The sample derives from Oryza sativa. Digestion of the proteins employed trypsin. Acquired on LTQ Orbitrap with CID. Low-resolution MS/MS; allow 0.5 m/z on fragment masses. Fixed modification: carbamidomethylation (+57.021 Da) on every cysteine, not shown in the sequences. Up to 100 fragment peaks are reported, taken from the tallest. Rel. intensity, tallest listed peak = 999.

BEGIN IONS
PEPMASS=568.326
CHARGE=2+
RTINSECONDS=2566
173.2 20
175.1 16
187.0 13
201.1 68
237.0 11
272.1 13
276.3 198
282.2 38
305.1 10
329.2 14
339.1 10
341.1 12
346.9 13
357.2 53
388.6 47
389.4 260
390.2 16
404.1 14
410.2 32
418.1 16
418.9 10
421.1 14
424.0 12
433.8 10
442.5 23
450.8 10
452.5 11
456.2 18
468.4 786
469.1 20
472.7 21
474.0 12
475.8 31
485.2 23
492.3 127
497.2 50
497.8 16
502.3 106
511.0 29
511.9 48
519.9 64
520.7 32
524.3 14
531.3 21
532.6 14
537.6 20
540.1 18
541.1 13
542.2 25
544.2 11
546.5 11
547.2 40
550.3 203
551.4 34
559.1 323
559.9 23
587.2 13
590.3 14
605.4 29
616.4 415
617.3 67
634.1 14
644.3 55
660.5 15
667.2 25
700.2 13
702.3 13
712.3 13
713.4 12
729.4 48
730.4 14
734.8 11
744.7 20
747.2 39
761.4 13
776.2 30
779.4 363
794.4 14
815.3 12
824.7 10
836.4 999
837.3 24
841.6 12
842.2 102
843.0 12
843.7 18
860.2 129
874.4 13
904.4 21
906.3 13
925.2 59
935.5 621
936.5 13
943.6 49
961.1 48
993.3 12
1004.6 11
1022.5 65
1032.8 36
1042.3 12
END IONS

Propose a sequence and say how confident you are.
LSVGYNILTR
Confidence in the match: secure, 99%

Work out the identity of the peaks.
201.1 [b2], 276.3 [y2], 282.2 [b3-18], 357.2 [b4], 389.4 [y3], 390.2 [y3 isotope], 468.4 [y8^2+], 492.3 [a5], 502.3 [y4], 511.9 [y9^2+], 559.1 [precursor-18^2+], 616.4 [y5], 729.4 [b7-18], 779.4 [y6], 836.4 [y7], 837.3 [y7 isotope], 935.5 [y8], 936.5 [y8 isotope], 943.6 [b9-18], 1022.5 [y9]

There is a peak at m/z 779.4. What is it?
The identity of the m/z 779.4 peak is y6: the last 6 residues (YNILTR), charge 1+.

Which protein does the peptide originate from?
Proteasome subunit beta type-1 (PBF1, O64464), residues 33 to 42.

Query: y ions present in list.
y2, y3, y4, y5, y6, y7, y8 and y9.

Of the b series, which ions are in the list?
b2 and b4.